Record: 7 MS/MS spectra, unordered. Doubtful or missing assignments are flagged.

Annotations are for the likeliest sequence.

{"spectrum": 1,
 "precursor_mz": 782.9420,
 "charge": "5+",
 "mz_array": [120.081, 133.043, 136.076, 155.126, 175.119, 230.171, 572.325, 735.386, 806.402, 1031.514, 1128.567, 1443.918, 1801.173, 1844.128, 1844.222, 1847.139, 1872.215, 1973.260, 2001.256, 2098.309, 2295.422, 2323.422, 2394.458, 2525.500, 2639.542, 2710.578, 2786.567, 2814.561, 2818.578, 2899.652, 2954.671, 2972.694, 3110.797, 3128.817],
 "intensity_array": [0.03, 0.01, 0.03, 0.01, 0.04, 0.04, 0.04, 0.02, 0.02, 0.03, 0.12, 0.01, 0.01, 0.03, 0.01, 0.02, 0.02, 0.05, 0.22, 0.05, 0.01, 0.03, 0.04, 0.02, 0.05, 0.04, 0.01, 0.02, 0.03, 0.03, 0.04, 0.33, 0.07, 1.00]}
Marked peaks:
- imm F, 120.081
- imm C(cam), 133.043
- imm Y, 136.076
- y1, 175.119
- tag ion, 230.171
- b3, 572.325
- b4, 735.386
Proposed sequence: [+229.1629]-DLNYC[+57.0215]FSGMSDHRYGDGGSTFQSTTGHC[+57.0215]VHMR with an M+1 precursor
Posterior probability: 0.60
Neutral mass: 3909.674 Da (M+1 peak)

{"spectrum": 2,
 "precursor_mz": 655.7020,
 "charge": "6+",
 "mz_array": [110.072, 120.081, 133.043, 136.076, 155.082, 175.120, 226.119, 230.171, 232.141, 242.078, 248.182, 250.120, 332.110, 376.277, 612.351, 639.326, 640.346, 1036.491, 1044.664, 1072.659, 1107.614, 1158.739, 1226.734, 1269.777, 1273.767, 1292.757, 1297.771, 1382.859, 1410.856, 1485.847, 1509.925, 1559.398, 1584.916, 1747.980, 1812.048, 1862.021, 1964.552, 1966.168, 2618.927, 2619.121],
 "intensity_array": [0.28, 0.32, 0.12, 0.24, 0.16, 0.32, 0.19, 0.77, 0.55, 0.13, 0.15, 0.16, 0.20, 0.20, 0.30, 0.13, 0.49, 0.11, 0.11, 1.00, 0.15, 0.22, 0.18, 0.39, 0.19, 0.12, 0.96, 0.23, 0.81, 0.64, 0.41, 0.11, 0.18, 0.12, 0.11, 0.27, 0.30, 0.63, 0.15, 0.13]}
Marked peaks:
- imm C(cam), 133.043
- imm Y, 136.076
- int(PG), 155.082
- y1, 175.120
- int(PGA), 226.119
- tag ion, 230.171
- y2, 232.141
- a5, 1044.664
- b5, 1072.659
- y6, 1158.739
- b7, 1226.734
- a8, 1269.777
- y7, 1273.767
- b8, 1297.771
- a9, 1382.859
- b9, 1410.856
- y9, 1485.847
- b10, 1509.925
- y10, 1584.916
- y11, 1747.980
- y12, 1862.021
Proposed sequence: [+229.1629]-GEWIK[+229.1629]PGAIVIDC[+57.0215]GINYVPDDK[+229.1629]K[+229.1629]PN[+0.9840]GR
Posterior probability: 0.99
Mods: a TMT 6/10/11-plex tag on the N-terminus, a TMT 6/10/11-plex tag on K5, carbamidomethylation on C13, a TMT 6/10/11-plex tag on K22, a TMT 6/10/11-plex tag on K23 and deamidation on N25 | Formula: C166[13C]16H290N40[15N]4O49S | Matched intensity: 66% | Backbone bonds with an ion: 13 of 26 | Neutral mass: 3928.168 Da

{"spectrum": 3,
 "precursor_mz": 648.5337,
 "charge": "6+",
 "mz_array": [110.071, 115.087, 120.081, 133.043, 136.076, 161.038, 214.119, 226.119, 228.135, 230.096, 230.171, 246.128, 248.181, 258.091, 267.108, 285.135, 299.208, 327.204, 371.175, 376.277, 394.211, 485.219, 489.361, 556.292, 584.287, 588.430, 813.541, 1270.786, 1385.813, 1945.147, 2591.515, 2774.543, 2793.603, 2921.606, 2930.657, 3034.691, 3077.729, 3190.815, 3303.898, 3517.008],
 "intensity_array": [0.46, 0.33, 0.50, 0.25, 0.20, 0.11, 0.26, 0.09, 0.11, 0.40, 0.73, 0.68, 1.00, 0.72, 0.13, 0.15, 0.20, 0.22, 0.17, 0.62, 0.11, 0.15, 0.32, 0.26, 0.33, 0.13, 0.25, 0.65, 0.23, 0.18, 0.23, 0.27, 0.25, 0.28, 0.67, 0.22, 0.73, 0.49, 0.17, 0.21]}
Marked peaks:
- imm H, 110.071
- imm F, 120.081
- imm C(cam), 133.043
- imm Y, 136.076
- int(GGV), 214.119
- int(IGG), 228.135
- tag ion, 230.171
- int(IGGV), 327.204
- y1, 376.277
- y2, 489.361
- y3, 588.430
- y5, 813.541
- y9, 1270.786
- y10, 1385.813
Proposed sequence: [+229.1629]-PC[+57.0215]IGGVILFHETLYQK[+229.1629]ADDGRPFPQVIK[+229.1629]
Posterior probability: 0.60
Neutral mass: 3885.159 Da

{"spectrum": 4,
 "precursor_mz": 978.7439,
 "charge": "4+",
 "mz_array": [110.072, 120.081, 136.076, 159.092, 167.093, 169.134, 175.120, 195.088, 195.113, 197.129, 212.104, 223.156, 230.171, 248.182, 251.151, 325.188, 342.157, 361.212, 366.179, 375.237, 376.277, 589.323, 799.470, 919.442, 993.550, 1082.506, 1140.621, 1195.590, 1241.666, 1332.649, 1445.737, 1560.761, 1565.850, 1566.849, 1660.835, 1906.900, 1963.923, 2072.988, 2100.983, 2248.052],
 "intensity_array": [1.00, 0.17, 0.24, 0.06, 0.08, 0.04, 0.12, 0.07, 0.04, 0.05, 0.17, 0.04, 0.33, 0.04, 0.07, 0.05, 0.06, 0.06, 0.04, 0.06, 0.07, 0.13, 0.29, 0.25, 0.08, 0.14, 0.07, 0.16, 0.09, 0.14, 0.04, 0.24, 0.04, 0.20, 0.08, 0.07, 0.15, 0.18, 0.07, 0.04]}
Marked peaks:
- imm H, 110.072
- imm F, 120.081
- imm Y, 136.076
- int(GH-28), 167.093
- int(VP-28), 169.134
- y1, 175.120
- int(GH), 195.088
- int(VP), 197.129
- int(PN), 212.104
- int(LH-28), 223.156
- tag ion, 230.171
- int(LH), 251.151
- int(PNI), 325.188
- int(GHF), 342.157
- b1, 361.212
- int(HLD), 366.179
- y3, 375.237
- b3, 589.323
- y7, 799.470
- b7, 919.442
- y9, 993.550
- b8, 1082.506
- y10, 1140.621
- b9, 1195.590
- y11, 1241.666
- b10, 1332.649
- b11, 1445.737
- b12, 1560.761
- y14, 1565.850
- y14 13C, 1566.849
Proposed sequence: [+229.1629]-MLDSGADYLHLDVMDGHFVPNITFGHPVVESLR with an M+1 precursor
Posterior probability: 0.90
Mods: a TMT 6/10/11-plex tag on the N-terminus | Formula: C173[13C]4H269N44[15N]O51S2 | Matched intensity: 85% | Backbone bonds with an ion: 15 of 32 | Neutral mass: 3910.946 Da (M+1 peak)

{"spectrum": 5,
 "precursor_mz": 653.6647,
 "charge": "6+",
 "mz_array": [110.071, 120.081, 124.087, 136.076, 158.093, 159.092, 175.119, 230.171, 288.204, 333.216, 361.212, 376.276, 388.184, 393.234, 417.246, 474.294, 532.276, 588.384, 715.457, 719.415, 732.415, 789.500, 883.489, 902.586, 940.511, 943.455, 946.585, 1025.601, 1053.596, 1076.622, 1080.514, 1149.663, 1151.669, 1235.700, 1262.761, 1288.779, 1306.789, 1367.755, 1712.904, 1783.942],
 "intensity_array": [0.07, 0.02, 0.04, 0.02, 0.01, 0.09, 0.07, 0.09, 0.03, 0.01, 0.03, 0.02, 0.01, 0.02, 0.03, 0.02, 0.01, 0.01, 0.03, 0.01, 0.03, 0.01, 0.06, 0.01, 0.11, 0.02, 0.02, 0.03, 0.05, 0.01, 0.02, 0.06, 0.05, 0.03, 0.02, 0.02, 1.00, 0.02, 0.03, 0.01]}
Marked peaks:
- imm H, 110.071
- imm F, 120.081
- imm Y, 136.076
- y1-17, 158.093
- imm W, 159.092
- y1, 175.119
- tag ion, 230.171
- y2, 288.204
- b1, 393.234
- y3, 417.246
- y4, 532.276
- b4, 732.415
- y7, 943.455
- y8, 1080.514
- b9-18, 1235.700
- b10, 1367.755
Proposed sequence: [+229.1629]-YPIEHGIITNWDDMEK[+229.1629]IWHHTFYN[+0.9840]ELR
Posterior probability: 0.90
Mods: a TMT 6/10/11-plex tag on the N-terminus, a TMT 6/10/11-plex tag on K16 and deamidation on N24 | Formula: C176[13C]8H264N42[15N]2O49S | Matched intensity: 26% | Backbone bonds with an ion: 9 of 26 | Neutral mass: 3915.945 Da

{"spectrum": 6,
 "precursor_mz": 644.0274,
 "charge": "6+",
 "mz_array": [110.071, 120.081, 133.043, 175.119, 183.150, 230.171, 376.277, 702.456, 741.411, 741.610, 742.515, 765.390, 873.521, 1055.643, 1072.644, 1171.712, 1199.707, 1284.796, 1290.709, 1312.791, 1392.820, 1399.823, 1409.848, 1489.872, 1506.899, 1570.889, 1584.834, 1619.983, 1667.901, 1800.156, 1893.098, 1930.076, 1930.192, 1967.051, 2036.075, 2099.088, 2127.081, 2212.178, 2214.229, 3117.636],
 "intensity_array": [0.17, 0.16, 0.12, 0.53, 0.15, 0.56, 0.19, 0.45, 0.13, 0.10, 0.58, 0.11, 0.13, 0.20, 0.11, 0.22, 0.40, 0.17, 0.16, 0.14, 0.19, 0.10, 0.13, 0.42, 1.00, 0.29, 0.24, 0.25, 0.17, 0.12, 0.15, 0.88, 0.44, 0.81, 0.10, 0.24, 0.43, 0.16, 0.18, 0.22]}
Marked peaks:
- imm C(cam), 133.043
- y1, 175.119
- tag ion, 230.171
- b2, 702.456
- y4, 742.515
- b4, 873.521
- y7, 1055.643
- b9, 1290.709
- y9, 1312.791
- y10-17, 1392.820
- y10, 1409.848
- y11-17, 1489.872
- y11, 1506.899
- y12, 1619.983
- b12, 1667.901
- y14, 1893.098
- precursor(2+), 1930.076
- b15, 1967.051
- a16, 2099.088
- b16, 2127.081
- b25, 3117.636
Proposed sequence: [+229.1629]-K[+229.1629]DGNASGTTLLEALDC[+57.0215]ILPPTRPTDK[+229.1629]PLR with a sodium ion in place of a proton (+21.982 Da) (unlocalised)
Posterior probability: 0.40
Neutral mass: 3858.121 Da

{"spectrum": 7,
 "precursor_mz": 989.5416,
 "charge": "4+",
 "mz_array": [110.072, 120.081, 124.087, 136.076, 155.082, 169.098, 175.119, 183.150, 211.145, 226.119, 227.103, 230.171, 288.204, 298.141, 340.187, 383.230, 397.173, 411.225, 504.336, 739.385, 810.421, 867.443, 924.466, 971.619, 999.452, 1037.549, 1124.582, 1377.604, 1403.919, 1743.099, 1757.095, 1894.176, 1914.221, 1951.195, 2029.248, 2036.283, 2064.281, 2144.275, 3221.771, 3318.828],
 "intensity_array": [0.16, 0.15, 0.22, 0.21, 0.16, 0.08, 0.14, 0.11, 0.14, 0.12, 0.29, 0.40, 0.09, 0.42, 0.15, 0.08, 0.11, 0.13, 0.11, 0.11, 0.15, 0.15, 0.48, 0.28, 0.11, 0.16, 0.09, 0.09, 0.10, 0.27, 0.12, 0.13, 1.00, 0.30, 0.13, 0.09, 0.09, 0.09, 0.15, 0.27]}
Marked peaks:
- imm F, 120.081
- a2, 183.150
- b2, 211.145
- int(PAG), 226.119
- tag ion, 230.171
- int(PEA), 298.141
- b3, 340.187
- a4, 383.230
- int(PPSD), 397.173
- b4, 411.225
- y3, 504.336
- y11, 1914.221
- y12, 2029.248
- y13, 2144.275
Proposed sequence: IPEAPAGPPSDFGLFLSDDDPK[+229.1629]K[+229.1629]GIWLEAGK[+229.1629]
Posterior probability: 0.60
Neutral mass: 3954.137 Da

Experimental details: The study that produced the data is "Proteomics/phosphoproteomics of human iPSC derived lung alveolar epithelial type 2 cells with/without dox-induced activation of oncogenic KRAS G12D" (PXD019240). This one is from Homo sapiens. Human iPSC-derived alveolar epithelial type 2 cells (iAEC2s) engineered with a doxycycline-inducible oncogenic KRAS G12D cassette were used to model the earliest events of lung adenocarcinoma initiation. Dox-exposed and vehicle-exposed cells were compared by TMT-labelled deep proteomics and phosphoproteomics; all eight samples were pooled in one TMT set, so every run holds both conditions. Cleavage enzyme: trypsin. Acquired on Q Exactive HF-X. Fragments with a clear isotope pattern were recalculated as singly charged ions.